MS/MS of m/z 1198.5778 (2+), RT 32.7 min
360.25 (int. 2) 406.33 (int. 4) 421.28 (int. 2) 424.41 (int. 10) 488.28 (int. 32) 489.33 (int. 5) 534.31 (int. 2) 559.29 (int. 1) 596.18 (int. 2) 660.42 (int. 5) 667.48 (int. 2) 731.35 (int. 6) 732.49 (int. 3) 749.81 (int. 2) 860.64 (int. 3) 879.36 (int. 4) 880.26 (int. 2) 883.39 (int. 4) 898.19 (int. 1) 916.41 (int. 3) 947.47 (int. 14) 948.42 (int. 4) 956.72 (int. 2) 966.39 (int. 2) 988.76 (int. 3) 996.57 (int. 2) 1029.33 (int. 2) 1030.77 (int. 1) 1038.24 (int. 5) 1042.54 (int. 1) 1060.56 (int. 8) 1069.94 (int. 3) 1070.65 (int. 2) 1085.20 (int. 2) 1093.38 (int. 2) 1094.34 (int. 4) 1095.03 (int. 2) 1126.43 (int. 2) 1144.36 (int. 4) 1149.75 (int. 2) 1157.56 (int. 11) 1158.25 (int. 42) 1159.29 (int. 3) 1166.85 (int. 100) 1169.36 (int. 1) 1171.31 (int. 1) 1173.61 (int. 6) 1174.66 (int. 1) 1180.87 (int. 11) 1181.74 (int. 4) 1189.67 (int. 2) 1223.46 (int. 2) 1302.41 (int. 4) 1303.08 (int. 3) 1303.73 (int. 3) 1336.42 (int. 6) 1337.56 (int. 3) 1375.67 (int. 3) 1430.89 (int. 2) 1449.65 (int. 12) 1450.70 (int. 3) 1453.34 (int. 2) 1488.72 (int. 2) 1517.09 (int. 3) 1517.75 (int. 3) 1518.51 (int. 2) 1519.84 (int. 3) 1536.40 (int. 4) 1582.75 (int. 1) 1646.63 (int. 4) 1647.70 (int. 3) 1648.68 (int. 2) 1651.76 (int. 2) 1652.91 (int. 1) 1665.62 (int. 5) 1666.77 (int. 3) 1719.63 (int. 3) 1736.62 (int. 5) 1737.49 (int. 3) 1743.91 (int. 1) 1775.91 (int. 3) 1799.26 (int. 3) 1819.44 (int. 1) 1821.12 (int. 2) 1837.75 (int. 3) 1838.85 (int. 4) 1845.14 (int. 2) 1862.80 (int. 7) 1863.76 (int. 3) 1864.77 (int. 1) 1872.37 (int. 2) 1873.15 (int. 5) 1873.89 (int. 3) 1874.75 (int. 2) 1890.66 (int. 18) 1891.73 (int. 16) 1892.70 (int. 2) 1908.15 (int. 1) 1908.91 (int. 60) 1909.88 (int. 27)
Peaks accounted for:
- b17+, 1908.91
- y4+, 488.28
- b17+ M+1, 1909.88
- y9+, 947.47
- b12+, 1449.65
- y10+, 1060.56
- y17+, 1862.80
- y7+, 731.35
- y11+, 1173.61
- y6+, 660.42
- b14+, 1665.62
- y4+ M+1, 489.33
- b7+, 879.36
- b9+, 1094.34
- b16+ M+1, 1838.85
- y16+, 1775.91
- b12+ M+1, 1450.70
- y17+ M+1, 1863.76
- b16+, 1837.75
- y7+ M+1, 732.49
- b14+ M+1, 1666.77
- y14+, 1517.75
- b4+, 534.31
- b10+, 1223.46
- b8+, 966.39
- b7+ M+1, 880.26
- y5+, 559.29
- y11+ M+1, 1174.66
- y10-H2O+, 1042.54
Possible sequences:
1. C(+57.02)PYISEESKELLSEATAPPM(+15.99)K, probability 99%
Mods: carbamidomethylation on C1 and oxidation on M20
Calculated monoisotopic mass: 2395.1287 Da
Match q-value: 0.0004
Stretches of unproven order: C1-I4, S13-E14, P18-K21

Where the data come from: Species listed for the study: Acetobacterium wieringae and Anaerotignum neopropionicum DSM 3847. Conditions of this sample: strain: Acetobacterium wieringae strain JM + Anaerotignum neopropionicum DSM 3847; material: cell pellet; treatment: carbon monoxide with 20 mM acetate; medium: basal medium with 1 mM formate, 0.1 g/L yeast extract, 20 mM acetate, CO/N2/CO2 (50:30:20) headspace; time: day 4; extract: SDS lysate, in-gel trypsin digest; fraction: gel slice 2. Proteolysis was carried out with trypsin. Note that the data were acquired on LTQ Orbitrap with CID fragmentation. Fragments were measured at unit resolution, so match them within 0.5 m/z.